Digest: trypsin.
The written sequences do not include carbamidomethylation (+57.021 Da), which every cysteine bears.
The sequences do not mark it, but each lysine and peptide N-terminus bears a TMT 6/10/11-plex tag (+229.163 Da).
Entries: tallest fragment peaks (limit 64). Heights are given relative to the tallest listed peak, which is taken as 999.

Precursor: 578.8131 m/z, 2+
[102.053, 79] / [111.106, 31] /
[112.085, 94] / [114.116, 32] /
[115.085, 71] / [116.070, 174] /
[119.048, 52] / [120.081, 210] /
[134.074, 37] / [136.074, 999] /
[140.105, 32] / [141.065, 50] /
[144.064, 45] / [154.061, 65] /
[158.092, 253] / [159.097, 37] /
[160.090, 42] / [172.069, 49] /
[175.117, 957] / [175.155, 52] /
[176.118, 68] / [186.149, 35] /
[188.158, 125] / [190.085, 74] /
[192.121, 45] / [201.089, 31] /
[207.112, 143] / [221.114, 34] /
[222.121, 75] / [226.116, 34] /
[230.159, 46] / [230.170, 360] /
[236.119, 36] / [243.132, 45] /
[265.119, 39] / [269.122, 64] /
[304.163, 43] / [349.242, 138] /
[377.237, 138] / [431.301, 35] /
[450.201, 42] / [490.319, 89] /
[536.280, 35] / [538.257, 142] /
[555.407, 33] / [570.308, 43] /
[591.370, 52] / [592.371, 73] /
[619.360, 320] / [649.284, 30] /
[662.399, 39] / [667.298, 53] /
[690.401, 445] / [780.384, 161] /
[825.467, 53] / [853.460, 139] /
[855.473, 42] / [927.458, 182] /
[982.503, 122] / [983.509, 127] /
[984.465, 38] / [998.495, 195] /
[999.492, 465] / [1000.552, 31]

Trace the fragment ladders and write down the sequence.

Precursor neutral mass is 1155.612 Da (m/z 578.8131, charge state 2+).

y-ion ladder, read starting at the C-terminus, from H2O plus a proton (19.018):
y1 175.117: +156.099 = R
y2 304.163: +129.046 = E
y4 538.257: +234.094 = a gap consistent with A + Y, or F + S, or H + P
y5 667.298: +129.041 = E
y6 780.384: +113.086 = L/I
Remainder from the last y ion to MH+: 376.23 = F with the terminal +229.16

b fragments, read from the N-terminus, starting with one proton (1.007):
b1 377.237: +376.230 = F with the terminal +229.16
b2 490.319: +113.082 = L/I
b3 619.360: +129.041 = E
b4 690.401: +71.041 = A
b5 853.460: +163.059 = Y
b6 982.503: +129.043 = E
Whole peptide (MH+, less water) minus the last b ion: 156.11 = R

FLEAYER is the matched peptide, and its calculated mass is 1155.613 Da. Note that the steps do not separate L from I.

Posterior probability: 99%
Explained peaks: 102.053 = immonium E; 112.085 = immonium R-NH3; 120.081 = immonium F; 136.074 = immonium Y; 158.092 = y1-NH3; 159.097 = y1-NH3 iso1; 175.117 = y1; 230.170 = cleaved tag; 243.132 = internal LE; 304.163 = y2; 349.242 = a1; 377.237 = b1; 450.201 = y3-NH3; 490.319 = b2; 538.257 = y4; 591.370 = a3; 619.360 = b3; 649.284 = y5-H2O; 662.399 = a4; 667.298 = y5; 690.401 = b4; 780.384 = y6; 825.467 = a5; 853.460 = b5; 982.503 = b6; 983.509 = b6 iso1